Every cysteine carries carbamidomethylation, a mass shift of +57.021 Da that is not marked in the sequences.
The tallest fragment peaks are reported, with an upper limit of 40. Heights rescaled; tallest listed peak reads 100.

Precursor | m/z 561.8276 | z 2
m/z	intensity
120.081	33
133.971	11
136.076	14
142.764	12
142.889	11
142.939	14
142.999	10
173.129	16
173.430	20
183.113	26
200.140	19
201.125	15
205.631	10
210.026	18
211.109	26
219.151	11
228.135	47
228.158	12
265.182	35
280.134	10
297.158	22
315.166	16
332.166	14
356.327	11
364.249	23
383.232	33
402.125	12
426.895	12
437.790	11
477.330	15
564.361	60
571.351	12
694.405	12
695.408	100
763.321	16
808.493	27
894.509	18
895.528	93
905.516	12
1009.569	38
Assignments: 265.182 -> y2, 364.249 -> y3, 477.330 -> y4, 564.361 -> y5, 695.408 -> y6, 808.493 -> y7, 895.528 -> y8, 1009.569 -> y9, 228.135 -> b2, 315.166 -> b3, 211.109 -> b2-NH3, 297.158 -> b3-H2O, 200.140 -> a2, 173.129 -> int(SL-CO), 183.113 -> int(SL-H2O), 201.125 -> int(SL), 332.166 -> int(SLM)
Possible identities: {"LNSLMSLVNK(+4.03)": 0.99}
Mods: a SILAC label on K10
Chemical formula: C48H83[2H]4N13O15S
Theoretical neutral mass: 1121.6416 Da
Mass error: -0.9 ppm
Neutral mass: 1121.641 Da
Order not fixed by the main ion series: N9-K10

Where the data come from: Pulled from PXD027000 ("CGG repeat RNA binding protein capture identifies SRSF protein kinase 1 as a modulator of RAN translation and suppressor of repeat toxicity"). Derived from Homo sapiens. Recorded for this sample: strain: HEK293T; material: cells; extract: FLAG pull-down of PP7-tagged RNA. The proteins had been digested by trypsin. Spectra were recorded on Orbitrap Fusion using HCD fragmentation.